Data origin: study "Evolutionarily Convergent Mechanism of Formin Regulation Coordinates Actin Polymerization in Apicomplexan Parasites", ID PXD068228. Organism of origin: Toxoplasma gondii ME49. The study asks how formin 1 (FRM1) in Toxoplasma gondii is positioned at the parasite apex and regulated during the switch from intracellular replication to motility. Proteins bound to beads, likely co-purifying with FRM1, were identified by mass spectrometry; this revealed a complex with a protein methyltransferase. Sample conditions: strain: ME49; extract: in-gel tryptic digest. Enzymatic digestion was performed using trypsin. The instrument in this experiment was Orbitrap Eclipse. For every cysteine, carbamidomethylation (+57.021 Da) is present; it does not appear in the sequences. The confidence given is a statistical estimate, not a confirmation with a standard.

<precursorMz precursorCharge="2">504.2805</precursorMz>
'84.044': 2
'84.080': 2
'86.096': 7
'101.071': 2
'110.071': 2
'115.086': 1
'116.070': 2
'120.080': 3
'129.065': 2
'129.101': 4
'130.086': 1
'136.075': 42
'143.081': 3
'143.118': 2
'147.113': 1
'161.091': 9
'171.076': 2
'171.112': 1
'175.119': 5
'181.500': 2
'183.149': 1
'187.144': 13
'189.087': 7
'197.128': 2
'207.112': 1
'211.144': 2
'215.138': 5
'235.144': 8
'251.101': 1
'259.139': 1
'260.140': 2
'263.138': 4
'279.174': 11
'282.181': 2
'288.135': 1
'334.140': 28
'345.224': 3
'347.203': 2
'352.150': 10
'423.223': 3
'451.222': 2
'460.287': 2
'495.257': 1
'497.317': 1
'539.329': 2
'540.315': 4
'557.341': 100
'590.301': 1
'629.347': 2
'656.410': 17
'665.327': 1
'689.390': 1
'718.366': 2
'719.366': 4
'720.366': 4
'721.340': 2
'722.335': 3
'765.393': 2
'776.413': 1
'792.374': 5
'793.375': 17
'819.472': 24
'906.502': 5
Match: TSYVPLATR (firm)
PTMs: none; Calculated monoisotopic mass: 1006.5447 Da; Intensity explained: 74%; Bond coverage: 7 of 8; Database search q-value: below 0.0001; Protein's organism: Toxoplasma gondii; Measured neutral mass: 1006.546 Da; Residues whose order the peaks leave open: A7-T8
Identified fragments: 557.341 (y5), 136.075 (imm Y), 334.140 (b3-H2O), 819.472 (y7), 656.410 (y6), 279.174 (y5++), 352.150 (b3), 161.091 (a2), 235.144 (internal YV-CO), 189.087 (b2), 86.096 (imm L/I), 175.119 (y1), 906.502 (y8), 540.315 (y5-NH3), 263.138 (internal YV), 423.223 (a4), 460.287 (y4), 539.329 (y5-H2O), 347.203 (y3), 451.222 (b4), 282.181 (internal PLA), 171.076 (b2-H2O), 211.144 (internal PL), 197.128 (internal VP), 183.149 (internal PL-CO), 251.101 (internal SY), 259.139 (y2-NH3)